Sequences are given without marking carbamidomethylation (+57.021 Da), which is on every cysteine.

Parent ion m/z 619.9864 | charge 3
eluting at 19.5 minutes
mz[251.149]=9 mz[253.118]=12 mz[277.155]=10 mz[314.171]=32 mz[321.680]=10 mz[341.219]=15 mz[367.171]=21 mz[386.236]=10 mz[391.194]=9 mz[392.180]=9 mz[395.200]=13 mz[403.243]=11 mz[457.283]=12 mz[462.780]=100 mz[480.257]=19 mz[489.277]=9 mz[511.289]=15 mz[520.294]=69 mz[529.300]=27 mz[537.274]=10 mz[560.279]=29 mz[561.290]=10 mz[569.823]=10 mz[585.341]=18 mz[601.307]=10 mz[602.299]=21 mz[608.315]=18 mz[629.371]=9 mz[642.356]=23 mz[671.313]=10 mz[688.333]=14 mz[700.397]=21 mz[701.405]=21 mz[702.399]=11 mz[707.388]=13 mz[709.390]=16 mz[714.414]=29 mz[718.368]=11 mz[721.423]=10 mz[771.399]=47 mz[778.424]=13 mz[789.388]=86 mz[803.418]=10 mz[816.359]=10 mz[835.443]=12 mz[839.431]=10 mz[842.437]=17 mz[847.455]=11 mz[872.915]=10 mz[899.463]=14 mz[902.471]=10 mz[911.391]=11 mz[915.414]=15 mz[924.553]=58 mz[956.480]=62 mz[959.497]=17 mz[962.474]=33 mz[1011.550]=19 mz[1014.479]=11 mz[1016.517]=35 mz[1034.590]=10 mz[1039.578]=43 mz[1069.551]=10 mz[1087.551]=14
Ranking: {"KASVAQGEAGGITQHIGAY": 0.99}
Modified residues: none
Elemental formula: C80H128N24O27
Mass error: -0.4 ppm
Explained intensity: 40%
Bond coverage: 13 of 18
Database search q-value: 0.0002
Protein: Translation initiation factor IF-2 (infB, Q1DAM6)
Residues: 594-612
Protein's organism: Myxococcus xanthus
Termini: one end was not made by the enzyme
Peak assignments:
- 253.118: y2
- 560.279: y5
- 688.333: y6
- 789.388: y7
- 395.200: y7++
- 902.471: y8
- 959.497: y9
- 480.257: y9++
- 1016.517: y10
- 1087.551: y11
- 386.236: b4
- 457.283: b5
- 585.341: b6
- 642.356: b7
- 321.680: b7++
- 771.399: b8
- 842.437: b9
- 899.463: b10
- 956.480: b11
- 1069.551: b12
- 718.368: b15++
- 803.418: b17++
- 671.313: y6-NH3
- 367.171: int TQH

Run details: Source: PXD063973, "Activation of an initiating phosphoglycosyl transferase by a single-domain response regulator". Organism(s): Myxococcus xanthus DK 1622. Experimental condition: strain: DK1622 background; material: cells. Enzymatic digestion was performed using trypsin. How were the spectra acquired? On Orbitrap Exploris 480, using HCD.